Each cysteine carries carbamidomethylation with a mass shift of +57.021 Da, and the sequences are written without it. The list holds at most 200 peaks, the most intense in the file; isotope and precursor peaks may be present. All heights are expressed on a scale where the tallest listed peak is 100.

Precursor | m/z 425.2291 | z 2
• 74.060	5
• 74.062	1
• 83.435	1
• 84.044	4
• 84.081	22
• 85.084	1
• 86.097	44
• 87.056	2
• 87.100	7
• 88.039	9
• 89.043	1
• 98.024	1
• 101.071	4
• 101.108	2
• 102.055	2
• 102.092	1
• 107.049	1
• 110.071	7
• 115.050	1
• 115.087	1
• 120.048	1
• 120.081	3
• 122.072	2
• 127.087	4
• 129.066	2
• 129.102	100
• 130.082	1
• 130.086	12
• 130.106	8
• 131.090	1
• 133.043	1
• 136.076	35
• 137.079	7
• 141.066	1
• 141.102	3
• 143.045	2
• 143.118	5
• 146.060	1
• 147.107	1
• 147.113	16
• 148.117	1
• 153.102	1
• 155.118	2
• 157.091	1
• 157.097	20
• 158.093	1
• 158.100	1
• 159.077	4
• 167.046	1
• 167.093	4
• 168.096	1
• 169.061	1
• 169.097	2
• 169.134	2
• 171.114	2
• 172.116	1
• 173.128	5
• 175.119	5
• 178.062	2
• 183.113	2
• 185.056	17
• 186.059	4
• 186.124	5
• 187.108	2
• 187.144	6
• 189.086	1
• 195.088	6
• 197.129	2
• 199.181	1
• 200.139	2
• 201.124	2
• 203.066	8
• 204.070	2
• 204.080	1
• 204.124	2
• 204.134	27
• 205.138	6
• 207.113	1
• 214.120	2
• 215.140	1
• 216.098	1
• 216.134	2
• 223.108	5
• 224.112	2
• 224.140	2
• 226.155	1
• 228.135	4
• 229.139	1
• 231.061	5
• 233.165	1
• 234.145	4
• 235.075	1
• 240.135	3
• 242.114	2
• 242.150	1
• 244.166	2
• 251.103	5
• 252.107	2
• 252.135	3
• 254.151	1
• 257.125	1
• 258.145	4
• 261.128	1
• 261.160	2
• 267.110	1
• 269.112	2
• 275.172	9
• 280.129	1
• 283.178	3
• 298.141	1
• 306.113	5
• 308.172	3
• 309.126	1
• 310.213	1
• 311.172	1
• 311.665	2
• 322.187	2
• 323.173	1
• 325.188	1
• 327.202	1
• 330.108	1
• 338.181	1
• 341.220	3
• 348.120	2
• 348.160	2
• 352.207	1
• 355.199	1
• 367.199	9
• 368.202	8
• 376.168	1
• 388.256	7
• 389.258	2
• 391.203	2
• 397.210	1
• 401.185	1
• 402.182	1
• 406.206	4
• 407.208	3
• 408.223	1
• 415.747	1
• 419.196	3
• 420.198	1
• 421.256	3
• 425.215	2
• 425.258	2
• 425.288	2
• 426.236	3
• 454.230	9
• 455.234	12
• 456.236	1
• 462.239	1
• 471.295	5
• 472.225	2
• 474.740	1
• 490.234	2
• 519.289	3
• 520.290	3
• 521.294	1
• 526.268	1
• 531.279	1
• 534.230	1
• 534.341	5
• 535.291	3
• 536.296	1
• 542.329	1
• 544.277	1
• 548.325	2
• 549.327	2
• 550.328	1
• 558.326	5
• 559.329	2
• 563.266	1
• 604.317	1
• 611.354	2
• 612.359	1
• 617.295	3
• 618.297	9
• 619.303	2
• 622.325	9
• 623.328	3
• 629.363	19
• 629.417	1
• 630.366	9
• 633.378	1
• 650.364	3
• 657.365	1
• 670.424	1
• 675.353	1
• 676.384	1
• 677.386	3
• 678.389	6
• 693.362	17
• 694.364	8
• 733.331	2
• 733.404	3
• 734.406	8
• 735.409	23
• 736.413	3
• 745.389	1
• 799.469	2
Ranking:
* GVASM[+15.9949]LAGK [99%]
Molecular formula: C35H64N10O12S | Calculated mass: 848.4426 Da | Precursor error: +1.2 ppm | Observed mass: 848.444 Da | Order not fixed by the main ion series: G1-V2
Peak assignments:
ion	m/z
immonium K-NH3	84.081
immonium K-NH3 13C	85.084
immonium L/I	86.097
immonium L/I 13C	87.100
int AG-CO	101.071
immonium K	101.108
int AG	129.066
a2	129.102
y1-NH3	130.086
a2 13C	130.106
y1-NH3 13C	131.090
int AS-H2O	141.066
int VA-CO	143.118
y1	147.113
y1 13C	148.117
b2	157.097
b2 13C	158.100
int AS	159.077
int VA	171.114
y2-H2O	186.124
y2-NH3	187.108
a3	200.139
y2	204.134
y2 13C	205.138
b3	228.135
b3 13C	229.139
int SM[+15.9949]	235.075
int LAG	242.150
y3-NH3	258.145
int M[+15.9949]L	261.128
y3	275.172
int ASM[+15.9949]	306.113
y6++	311.665
y7-H2O++	338.181
int SM[+15.9949]L	348.160
y4	388.256
y4 13C	389.258
int ASM[+15.9949]L	419.196
int ASM[+15.9949]L 13C	420.198
y5-CH4SO	471.295
y5	535.291
y5 13C	536.296
y6-CH4SO	558.326
y6-CH4SO 13C	559.329
y6-H2O	604.317
y6	622.325
y6 13C	623.328
y7-CH4SO	629.363
y7-CH4SO 13C	630.366
y7-H2O	675.353
y7	693.362
y7 13C	694.364

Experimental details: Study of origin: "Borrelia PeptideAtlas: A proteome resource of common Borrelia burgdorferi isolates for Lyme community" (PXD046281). The sample derives from Borreliella burgdorferi. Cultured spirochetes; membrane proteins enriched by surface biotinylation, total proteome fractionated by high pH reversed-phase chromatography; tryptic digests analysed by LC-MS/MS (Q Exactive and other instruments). Conditions of this sample: run type: fraction series; strain: B31-5A4; extract: total proteome, high pH reversed-phase fractionation; fraction: fraction 3.